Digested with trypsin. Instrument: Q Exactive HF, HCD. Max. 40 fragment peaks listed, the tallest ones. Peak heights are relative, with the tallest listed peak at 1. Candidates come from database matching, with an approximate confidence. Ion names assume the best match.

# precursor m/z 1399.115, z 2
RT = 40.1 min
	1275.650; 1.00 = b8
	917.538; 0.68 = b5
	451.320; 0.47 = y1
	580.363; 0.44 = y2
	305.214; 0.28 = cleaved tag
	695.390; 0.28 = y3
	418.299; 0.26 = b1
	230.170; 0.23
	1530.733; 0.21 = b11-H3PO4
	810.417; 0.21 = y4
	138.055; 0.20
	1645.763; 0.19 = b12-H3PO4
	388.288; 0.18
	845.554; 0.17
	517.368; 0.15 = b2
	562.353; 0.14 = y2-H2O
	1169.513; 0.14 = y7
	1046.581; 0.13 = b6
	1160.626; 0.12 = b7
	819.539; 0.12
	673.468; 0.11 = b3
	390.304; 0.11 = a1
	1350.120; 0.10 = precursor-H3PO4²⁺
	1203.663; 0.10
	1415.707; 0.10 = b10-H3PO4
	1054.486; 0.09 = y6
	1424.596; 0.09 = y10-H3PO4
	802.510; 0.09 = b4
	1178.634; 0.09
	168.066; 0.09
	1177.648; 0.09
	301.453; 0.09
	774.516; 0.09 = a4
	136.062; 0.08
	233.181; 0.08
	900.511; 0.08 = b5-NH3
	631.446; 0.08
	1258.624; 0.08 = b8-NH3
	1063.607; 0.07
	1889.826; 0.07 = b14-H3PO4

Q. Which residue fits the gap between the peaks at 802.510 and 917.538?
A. The step is 115.028; aspartate (D) has residue mass 115.027 and matches it.

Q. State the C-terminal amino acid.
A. K, that is, lysine.

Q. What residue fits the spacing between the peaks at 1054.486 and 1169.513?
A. gap=115.027; residue=aspartate (D); residue mass=115.027

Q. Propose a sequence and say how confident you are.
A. (+304.21)-LVREDENDAS(+79.97)DDEDDDEK(+304.21)
Assignment confidence: 0.99